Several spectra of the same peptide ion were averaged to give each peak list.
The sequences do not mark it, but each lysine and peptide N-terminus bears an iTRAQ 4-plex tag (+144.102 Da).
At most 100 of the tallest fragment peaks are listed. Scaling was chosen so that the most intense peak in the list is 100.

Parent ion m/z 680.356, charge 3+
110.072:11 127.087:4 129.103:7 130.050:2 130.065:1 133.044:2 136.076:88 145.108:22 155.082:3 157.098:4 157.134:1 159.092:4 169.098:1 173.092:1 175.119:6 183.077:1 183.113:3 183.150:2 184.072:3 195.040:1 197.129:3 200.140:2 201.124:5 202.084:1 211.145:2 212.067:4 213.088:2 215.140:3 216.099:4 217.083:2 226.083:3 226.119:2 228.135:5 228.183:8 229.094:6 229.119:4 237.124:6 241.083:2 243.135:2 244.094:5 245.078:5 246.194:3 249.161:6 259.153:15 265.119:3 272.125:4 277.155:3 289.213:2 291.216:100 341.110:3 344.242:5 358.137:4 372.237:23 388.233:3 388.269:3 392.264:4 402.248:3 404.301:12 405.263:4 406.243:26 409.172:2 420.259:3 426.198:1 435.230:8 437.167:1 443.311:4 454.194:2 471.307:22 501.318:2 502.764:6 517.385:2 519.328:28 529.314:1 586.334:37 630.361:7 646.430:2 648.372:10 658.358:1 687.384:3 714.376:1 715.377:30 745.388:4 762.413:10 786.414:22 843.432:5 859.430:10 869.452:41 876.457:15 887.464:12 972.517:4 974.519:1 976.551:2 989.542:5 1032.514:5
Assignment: NIVDEATYLNNELDK - 99%
Modified residues: only the fixed ones
Intensity explained: 80%
Backbone bonds with an ion: 14 of 14
From protein: Reticulocyte-binding protein homolog 2a (RH2a, Q8IDX6)
Residues: 2631-2645
Order not fixed by the main ion series: none
Assignments: 291.216 [y1]; 136.076 [immonium Y]; 869.452 [b7-H2O]; 586.334 [b4]; 715.377 [b5]; 519.328 [y3]; 406.243 [y2]; 372.237 [b2]; 471.307 [b3]; 786.414 [b6]; 145.108 [intact tag]; 876.457 [y6]; 259.153 [b1]; 887.464 [b7]; 762.413 [y5]; 648.372 [y4]; 859.430 [y6-NH3]; 630.361 [y4-H2O]; 237.124 [internal TY-CO]; 249.161 [internal YL-CO]; 229.094 [internal NN]; 228.135 [internal LN]; 245.078 [internal DE]; 1032.514 [b8-H2O]; 344.242 [a2]; 244.094 [internal NE]; 201.124 [internal LD-CO]; 989.542 [y7]; 358.137 [internal NNE]; 972.517 [y7-NH3]; 229.119 [internal LD]; 443.311 [a3]; 745.388 [y5-NH3]; 216.099 [internal NE-CO]; 215.140 [internal EL-CO]; 155.082 [internal AT-H2O]; 265.119 [internal TY]; 226.083 [internal NE-H2O]; 687.384 [a5]; 388.233 [y2-H2O]; 277.155 [internal YL]; 243.135 [internal EL]; 200.140 [internal LN-CO]; 501.318 [y3-H2O]; 217.083 [internal DE-CO]; 173.092 [internal AT]

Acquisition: The origin of the sample is Plasmodium falciparum. Fragmented using HCD.